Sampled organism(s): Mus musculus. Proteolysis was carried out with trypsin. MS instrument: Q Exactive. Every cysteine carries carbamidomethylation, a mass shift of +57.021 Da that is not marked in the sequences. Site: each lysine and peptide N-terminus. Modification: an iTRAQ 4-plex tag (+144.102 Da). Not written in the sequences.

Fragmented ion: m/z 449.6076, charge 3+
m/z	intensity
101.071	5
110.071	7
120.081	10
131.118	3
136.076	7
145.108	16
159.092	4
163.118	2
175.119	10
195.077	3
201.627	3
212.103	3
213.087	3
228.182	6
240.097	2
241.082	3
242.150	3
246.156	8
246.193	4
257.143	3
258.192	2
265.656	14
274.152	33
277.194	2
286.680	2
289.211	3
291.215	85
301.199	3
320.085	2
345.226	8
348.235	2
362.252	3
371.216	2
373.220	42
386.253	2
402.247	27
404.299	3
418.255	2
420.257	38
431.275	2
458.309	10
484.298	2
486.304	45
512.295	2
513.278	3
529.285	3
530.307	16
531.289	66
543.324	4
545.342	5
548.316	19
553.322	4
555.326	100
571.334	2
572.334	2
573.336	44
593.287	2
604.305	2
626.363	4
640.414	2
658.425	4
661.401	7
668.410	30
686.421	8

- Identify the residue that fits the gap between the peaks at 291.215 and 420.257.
  The gap amounts to 129.042; the matching residue is glutamate (E) at residue mass 129.043.

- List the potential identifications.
  EVLSLLQEK, confident

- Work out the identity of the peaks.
  y1 291.215; y2 420.257; y3 548.316; y4 661.401; b1 274.152; b2 373.220; b3 486.304; b4 573.336; b5 686.421; y2-H2O 402.247; y2-H2O^2+ 201.627; y3-H2O 530.307; y3-NH3 531.289; y3-H2O^2+ 265.656; b4-H2O 555.326; b5-H2O 668.410; a1 246.156; a2 345.226; a3 458.309; a4 545.342; a5 658.425; internal-LQ 242.150; imm. Q 101.071; whole tag 145.108

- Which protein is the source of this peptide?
  Monofunctional C1-tetrahydrofolate synthase, mitochondrial (Mthfd1l, Q3V3R1), residues 83 to 91.

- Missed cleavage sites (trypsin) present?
  There are none.

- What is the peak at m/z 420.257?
  That peak, m/z 420.257, is y2: the last 2 residues (EK), charge 1+.